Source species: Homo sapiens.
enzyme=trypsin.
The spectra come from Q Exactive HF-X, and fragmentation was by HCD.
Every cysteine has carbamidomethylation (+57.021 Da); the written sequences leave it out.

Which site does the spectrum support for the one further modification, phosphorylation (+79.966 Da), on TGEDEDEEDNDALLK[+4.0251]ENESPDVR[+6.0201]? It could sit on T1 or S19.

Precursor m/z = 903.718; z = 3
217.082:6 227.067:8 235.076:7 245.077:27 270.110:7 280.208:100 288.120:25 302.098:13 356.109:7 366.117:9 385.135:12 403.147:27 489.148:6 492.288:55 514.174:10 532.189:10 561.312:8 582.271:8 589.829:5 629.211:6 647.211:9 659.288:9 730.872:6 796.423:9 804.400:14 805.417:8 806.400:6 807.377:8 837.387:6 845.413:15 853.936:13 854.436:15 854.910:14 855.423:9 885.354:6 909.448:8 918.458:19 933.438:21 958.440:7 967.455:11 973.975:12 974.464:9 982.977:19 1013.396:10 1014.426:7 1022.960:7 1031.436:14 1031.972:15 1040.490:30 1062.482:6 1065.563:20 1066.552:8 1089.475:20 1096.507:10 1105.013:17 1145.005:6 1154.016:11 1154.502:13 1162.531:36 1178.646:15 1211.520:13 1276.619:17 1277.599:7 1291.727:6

The assignment to S19 agrees with b3 at 288.120, b4 at 403.147 and y18²⁺ at 1089.475, while the assignment to T1 does not. With the modification at S19, the peptide reads TGEDEDEEDNDALLK[+4.0251]ENES[+79.9663]PDVR[+6.0201].

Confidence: 99%
What each peak is: 280.208 (y2), 492.288 (y4), 659.288 (y5), 582.271 (y9²⁺), 1276.619 (y10), 730.872 (y12²⁺), 845.413 (y14²⁺), 967.455 (y16²⁺), 1031.972 (y17²⁺), 1089.475 (y18²⁺), 1154.016 (y19²⁺), 1211.520 (y20²⁺), 288.120 (b3), 403.147 (b4), 532.189 (b5), 647.211 (b6), 561.312 (y5-H3PO4), 804.400 (y7-H3PO4), 885.354 (y7-NH3), 933.438 (y8-H3PO4), 1013.396 (y8-H2O), 1065.563 (y9-H3PO4), 1178.646 (y10-H3PO4), 589.829 (y10-H3PO4²⁺), 1291.727 (y11-H3PO4), 796.423 (y14-H3PO4²⁺), 853.936 (y15-H3PO4²⁺), 918.458 (y16-H3PO4²⁺), 958.440 (y16-H2O²⁺), 982.977 (y17-H3PO4²⁺), 1022.960 (y17-H2O²⁺), 1040.490 (y18-H3PO4²⁺), 1105.013 (y19-H3PO4²⁺), 1145.005 (y19-H2O²⁺), 1162.531 (y20-H3PO4²⁺), 270.110 (b3-H2O), 385.135 (b4-H2O), 514.174 (b5-H2O), 629.211 (b6-H2O), 217.082 (ED-CO internal), 227.067 (ED-H2O internal), 245.077 (ED internal), 302.098 (GED internal), 489.148 (EDED internal), 854.436 (y15-H3PO4²⁺ 13C)